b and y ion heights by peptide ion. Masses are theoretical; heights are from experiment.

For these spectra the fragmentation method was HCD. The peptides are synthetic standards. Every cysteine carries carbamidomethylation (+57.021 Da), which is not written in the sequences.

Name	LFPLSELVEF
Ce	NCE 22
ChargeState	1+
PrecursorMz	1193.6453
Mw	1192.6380
         #         mz  abundance annotation
         1    899.524        100         b8
         2    933.493         68         y8
         3   1028.566         65         b9
         4    800.455         61         b7
         5    687.371         24         b6
         6    358.213          4         b3
         7    471.297          4         b4
         8    723.356          4         y6
         9    558.329          3         b5
        10    636.324          2         y5
        11   1080.561          2         y9
        12    261.160          1         b2
        13    507.281          1         y4

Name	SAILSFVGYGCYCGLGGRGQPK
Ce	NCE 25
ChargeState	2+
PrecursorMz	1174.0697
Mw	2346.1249
         #         mz  abundance annotation
         1   1629.726        100        y15
         2   1409.641         58        y13
         3    244.166         46         y2
         4   1038.493         43      y19++
         5    981.951         40      y18++
         6    272.160         34         b3
         7    699.390         32         y7
         8    815.367         29      y15++
         9   1728.794         28        y16
        10    864.901         27      y16++
        11    938.435         27      y17++
        12   1572.705         23        y14
        13    619.345         20         b6
        14    718.413         20         b7
        15    869.495         20         y9
        16   1095.035         20      y20++
        17   1352.620         19        y12
        18   1962.895         18        y18
        19    385.245         16         b4
        20   1029.526         13        y10
        21   1052.491         13      b20++
        22    472.277         12         b5
        23   1192.589         12        y11
        24   1875.863         12        y17
        25    642.368         11         y6
        26    775.435         11         b8
        27    429.246          9         y4
        28    812.474          7         y8
        29    786.856          6      y14++
        30   1918.894          5        b18
        31    995.520          4        b10
        32   1130.554          4      y21++
        33   1155.550          4        b11
        34   1648.750          4        b15
        35    372.224          3         y3
        36    585.347          3         y5
        37    705.324          3      y13++
        38   1101.017          3      b21++

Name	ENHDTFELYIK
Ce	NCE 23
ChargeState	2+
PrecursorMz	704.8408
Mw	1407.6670
         #         mz  abundance annotation
         1    583.298        100       y9++
         2   1028.530         29         y8
         3    640.320         27      y10++
         4   1149.485         21         b9
         5    913.503         20         y7
         6    260.197         17         y2
         7    147.113         16         y1
         8    381.152         14         b3
         9    986.421         14         b8
        10   1165.589         12         y9
        11    423.260         11         y3
        12    536.344         10         y4
        13    496.179          9         b4
        14   1262.569          9        b10
        15    812.455          8         y6
        16    873.337          8         b7
        17    575.246          7       b9++
        18    665.387          5         y5
        19    244.093          4         b2
        20    597.226          4         b5
        21    631.788          4      b10++
        22    744.295          4         b6
        23    493.714          3       b8++

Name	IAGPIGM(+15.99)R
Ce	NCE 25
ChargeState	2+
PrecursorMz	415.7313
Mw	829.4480
         #         mz  abundance annotation
         1    646.334        100         y6
         2    323.671         90       y6++
         3    185.128         68         b2
         4    295.160         60       y5++
         5    717.371         55         y7
         6    379.176         37         y3
         7    589.313         19         y5
         8    492.260         18         y4
         9    242.150         15         b3
        10    359.189         14       y7++
        11    339.203          3         b4
        12    175.119          2         y1
        13    246.634          2       y4++
        14    322.154          2         y2

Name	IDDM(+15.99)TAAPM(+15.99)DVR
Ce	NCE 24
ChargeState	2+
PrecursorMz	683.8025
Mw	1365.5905
         #         mz  abundance annotation
         1    633.302        100         y5
         2    704.340         57         y6
         3    775.377         41         y7
         4    876.424         30         y8
         5    274.187         18         y2
         6    734.303         18         b7
         7    663.265         12         b6
         8    344.145         11         b3
         9    491.181         11         b4
        10    569.747         10      y10++
        11    175.119          7         y1
        12    592.228          6         b5
        13   1253.514          6        y11
        14    229.118          5         b2
        15    627.260          5      y11++
        16   1023.460          5         y9
        17   1138.487          5        y10
        18    389.214          4         y3
        19    512.234          4       y9++
        20   1093.418          3        b10
        21    536.250          2         y4
        22   1192.486          1        b11

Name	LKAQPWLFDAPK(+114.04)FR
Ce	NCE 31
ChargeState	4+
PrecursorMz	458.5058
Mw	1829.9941
         #         mz  abundance annotation
         1    661.378        100         y4
         2    331.193         89       y4++
         3    847.442         46         y6
         4    732.415         39         y5
         5    322.187         25         y2
         6    366.711         25       y5++
         7    564.325         24         y3
         8    441.282         16         b4
         9    724.414         16         b6
        10    362.711         14       b6++
        11    994.510         13         y7
        12    175.119         10         y1
        13    242.186         10         b2
        14    497.759         10       y7++
        15    538.335         10         b5
        16    837.498          6         b7
        17    313.223          3         b3
        18    419.253          3       b7++
        19   1107.595          3         y8
        20    269.671          2       b5++
        21    554.301          2       y8++
        22    695.867          2      y10++
        23   1099.594          2         b9
        24    550.300          1       b9++

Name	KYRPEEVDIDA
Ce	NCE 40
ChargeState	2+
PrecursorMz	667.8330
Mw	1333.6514
         #         mz  abundance annotation
         1   1017.500        100         b8
         2    803.405         39         b6
         3    205.082         31         y2
         4    448.267         22         b3
         5    509.254         22       b8++
         6    674.362         15         b5
         7    402.206         12       b6++
         8    902.473          8         b7
         9    451.740          4       b7++
        10   1043.500          2         y9
        11    292.166          1         b2
        12   1245.611          1        b10

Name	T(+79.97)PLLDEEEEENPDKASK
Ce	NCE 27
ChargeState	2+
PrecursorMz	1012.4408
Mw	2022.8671
         #         mz  abundance annotation
         1    921.934        100      y16++
         2    873.407         40      y15++
         3    816.865         22      y14++
         4    645.357         19         y6
         5   1519.639         17        y13
         6   1632.724         17        y14
         7   1404.613         12        y12
         8    433.277         10         y4
         9    305.182          9         y3
        10    392.158          9         b3
        11    759.400          9         y7
        12    234.145          8         y2
        13   1017.485          8         y9
        14   1146.527          8        y10
        15    760.323          7      y13++
        16    888.442          5         y8
        17    505.242          4         b4
        18    939.388          4      b16++

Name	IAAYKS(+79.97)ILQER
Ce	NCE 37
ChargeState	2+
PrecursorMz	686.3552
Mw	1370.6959
         #         mz  abundance annotation
         1    185.128        100         b2
         2    658.388         69         y5
         3    256.166         65         b3
         4    545.304         64         y4
         5    175.119         37         y1
         6    432.220         34         y3
         7    825.387         18         y6
         8    304.162         14         y2
         9    477.244         11       y7++
        10    629.813          9      y10++
        11    558.776          6       y8++
        12    414.207          5       b7++

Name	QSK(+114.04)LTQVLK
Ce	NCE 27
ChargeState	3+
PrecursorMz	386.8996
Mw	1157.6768
         #         mz  abundance annotation
         1    588.372        100         y5
         2    147.113         74         y1
         3    359.265         71         y3
         4    260.197         68         y2
         5    487.324         68         y4
         6    701.456         33         y6
         7    294.689         15       y5++
         8    216.098          8         b2
         9    472.300          6       y7++
        10    515.816          5       y8++
        11    244.166          4       y4++
        12    180.136          3       y3++
        13    336.687          3       b5++
        14    672.367          3         b5
        15    400.717          2       b6++